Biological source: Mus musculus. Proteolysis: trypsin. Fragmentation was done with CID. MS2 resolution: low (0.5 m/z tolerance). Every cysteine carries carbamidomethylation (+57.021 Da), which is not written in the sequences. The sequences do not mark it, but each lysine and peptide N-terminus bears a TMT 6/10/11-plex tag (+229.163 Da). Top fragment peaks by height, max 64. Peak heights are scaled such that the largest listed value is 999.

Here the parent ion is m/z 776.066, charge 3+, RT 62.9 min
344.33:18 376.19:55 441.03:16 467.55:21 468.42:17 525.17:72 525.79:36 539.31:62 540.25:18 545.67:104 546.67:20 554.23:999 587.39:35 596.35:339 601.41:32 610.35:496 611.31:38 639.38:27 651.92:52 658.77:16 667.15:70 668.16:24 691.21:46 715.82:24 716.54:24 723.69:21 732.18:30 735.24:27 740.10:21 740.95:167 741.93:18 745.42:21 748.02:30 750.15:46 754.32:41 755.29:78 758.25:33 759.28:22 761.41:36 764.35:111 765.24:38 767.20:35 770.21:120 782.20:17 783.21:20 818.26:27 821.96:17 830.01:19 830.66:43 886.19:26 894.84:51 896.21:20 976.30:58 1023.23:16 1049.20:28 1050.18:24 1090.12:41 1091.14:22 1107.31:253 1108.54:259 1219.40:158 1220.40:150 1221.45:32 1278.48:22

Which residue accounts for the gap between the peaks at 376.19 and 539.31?
Taking the difference yields 163.12, in agreement with tyrosine (Y), residue mass 163.06.

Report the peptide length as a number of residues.
Length: 16 residues.

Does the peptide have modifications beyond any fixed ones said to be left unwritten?
No modifications to list.

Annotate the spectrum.
y(1) 376.19, b(2) 441.03, y(2) 539.31, y(2) isotope 540.25, b(9)^2+ 610.35, y(9)^2+ 639.38, y(3) 667.15, y(3) isotope 668.16, b(4) 691.21, b(11)^2+ 715.82, y(11)^2+ 761.41, prec-18^3+ 770.21, y(4) 782.20, y(12)^2+ 818.26, y(5) 896.21, b(7) 1049.20, y(7) 1107.31, b(9) 1219.40

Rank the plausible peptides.
NPLHNEDGLPNNDQYK, high, 99%

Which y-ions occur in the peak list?
y1, y2, y3, y4, y5, y7, y9, y11 and y12.